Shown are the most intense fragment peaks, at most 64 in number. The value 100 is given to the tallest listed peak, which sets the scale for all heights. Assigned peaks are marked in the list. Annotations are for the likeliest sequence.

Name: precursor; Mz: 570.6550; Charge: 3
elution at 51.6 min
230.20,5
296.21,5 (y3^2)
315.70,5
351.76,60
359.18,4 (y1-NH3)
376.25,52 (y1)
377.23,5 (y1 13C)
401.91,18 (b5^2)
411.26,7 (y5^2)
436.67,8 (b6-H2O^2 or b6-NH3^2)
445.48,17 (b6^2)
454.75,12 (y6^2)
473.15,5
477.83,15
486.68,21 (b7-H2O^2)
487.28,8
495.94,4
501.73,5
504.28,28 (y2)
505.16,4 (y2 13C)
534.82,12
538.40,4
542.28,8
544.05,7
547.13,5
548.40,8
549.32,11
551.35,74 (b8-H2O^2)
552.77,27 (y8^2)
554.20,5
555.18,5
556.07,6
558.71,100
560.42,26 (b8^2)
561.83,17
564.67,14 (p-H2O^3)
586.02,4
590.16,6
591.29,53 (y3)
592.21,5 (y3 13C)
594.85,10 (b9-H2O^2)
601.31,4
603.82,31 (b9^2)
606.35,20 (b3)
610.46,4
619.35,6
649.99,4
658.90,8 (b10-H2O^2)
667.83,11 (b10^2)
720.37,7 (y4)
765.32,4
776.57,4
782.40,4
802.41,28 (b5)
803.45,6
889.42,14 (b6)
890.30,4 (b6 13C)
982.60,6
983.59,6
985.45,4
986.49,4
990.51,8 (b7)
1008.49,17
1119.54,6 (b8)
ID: (tmt)-TQFPVSTESQK(tmt) [confident, 99%]
Calculated monoisotopic mass: 1708.9401 Da; Error: +1.8 ppm; Matched intensity: 58%; Bonds covered: 7 of 10; Protein match: BBSome complex member BBS4 (BBS4, Q96RK4); Protein positions: 10-20; Species: Homo sapiens; Stretches of unproven order: T1-F3, P4-V5

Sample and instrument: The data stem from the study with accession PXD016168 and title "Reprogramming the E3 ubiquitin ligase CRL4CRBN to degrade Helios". The sample material stems from Homo sapiens. Experimental condition: run type: fraction series; strain: Jurkat; material: cells; health: T-cell acute lymphoblastic leukemia cell line; time: 4 hours; tmt channels: vehicle (DMSO) x3, ALV1 1 µM, ALV2 1 µM; fraction: 1. Protease: trypsin. Data were collected with CID fragmentation on Orbitrap Fusion Lumos. MS2 resolution: low (0.5 m/z tolerance).